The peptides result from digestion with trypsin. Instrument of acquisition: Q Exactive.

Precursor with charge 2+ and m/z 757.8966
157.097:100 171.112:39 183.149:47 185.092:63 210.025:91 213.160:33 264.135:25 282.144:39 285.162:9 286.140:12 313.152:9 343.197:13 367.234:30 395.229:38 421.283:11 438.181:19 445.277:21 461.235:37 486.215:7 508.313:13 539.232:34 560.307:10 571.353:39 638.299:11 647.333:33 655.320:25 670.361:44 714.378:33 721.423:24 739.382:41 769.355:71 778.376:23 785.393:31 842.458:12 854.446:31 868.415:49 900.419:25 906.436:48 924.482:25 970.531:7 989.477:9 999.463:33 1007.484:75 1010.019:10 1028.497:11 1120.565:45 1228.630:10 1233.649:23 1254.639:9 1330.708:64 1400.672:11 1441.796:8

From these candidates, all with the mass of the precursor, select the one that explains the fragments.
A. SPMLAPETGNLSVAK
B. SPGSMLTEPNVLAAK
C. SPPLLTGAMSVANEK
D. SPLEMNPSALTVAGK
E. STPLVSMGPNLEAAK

The answer is C.

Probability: 99%
Identified fragments: y4 461.235, y5 560.307, y6 647.333, y7 778.376, y9 906.436, y10 1007.484, y11 1120.565, y12 1233.649, y13 1330.708, y14^2 714.378, b2 185.092, b3 282.144, b4 395.229, b5 508.313, y10-H2O 989.477, b3-H2O 264.135, a2 157.097, a4 367.234, internal VA 171.112, internal LTGA 343.197, internal PPLL 421.283